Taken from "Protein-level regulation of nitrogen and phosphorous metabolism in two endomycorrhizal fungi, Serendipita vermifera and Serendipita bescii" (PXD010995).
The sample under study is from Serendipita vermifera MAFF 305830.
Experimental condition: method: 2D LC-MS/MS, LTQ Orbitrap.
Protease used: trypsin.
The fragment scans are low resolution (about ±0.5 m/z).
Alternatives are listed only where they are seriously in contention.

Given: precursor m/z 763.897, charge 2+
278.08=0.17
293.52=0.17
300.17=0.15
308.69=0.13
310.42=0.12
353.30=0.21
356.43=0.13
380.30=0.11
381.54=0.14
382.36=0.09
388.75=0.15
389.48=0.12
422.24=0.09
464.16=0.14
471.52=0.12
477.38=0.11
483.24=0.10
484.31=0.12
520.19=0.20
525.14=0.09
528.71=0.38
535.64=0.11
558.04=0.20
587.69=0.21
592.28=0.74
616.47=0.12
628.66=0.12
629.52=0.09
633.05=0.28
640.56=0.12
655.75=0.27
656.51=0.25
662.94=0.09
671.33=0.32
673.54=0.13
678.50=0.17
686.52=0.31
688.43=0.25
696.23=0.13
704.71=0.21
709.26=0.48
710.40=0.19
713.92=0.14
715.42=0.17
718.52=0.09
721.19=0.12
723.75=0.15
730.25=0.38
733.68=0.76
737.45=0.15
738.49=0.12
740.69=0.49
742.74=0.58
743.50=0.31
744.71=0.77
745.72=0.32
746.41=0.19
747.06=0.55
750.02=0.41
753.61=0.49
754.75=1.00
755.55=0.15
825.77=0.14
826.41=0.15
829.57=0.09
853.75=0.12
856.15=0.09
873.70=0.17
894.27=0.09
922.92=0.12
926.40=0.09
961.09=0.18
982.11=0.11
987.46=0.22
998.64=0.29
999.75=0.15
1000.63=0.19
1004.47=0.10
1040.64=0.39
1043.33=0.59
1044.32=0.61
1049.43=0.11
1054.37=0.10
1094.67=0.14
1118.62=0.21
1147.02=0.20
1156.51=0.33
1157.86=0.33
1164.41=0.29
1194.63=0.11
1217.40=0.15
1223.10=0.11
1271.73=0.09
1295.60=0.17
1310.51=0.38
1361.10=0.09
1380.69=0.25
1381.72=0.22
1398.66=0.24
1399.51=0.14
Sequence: KLQLGNQ[+0.9840]SQ[+0.9840]FYAK
Confidence in the match: 50%
Other possibilities: KLQ[+0.9840]LGNQ[+0.9840]SQFYAK - 15%; KLQLGN[+0.9840]Q[+0.9840]SQFYAK - 10%; KLQ[+0.9840]LGNQSQ[+0.9840]FYAK - 10%
Same sequence; the site is what is uncertain.
Taxon: Serendipita vermifera
Precursor neutral mass: 1525.779 Da
Fragment annotation (top candidate): precursor-H2O^2 (754.75); y6 (744.71); y4 (528.71); y10 (1157.86); y6 M+1 (745.72); b10 (1147.02); y7 (873.70); y3 (381.54); b8-NH3 (853.75); y5-NH3 (640.56)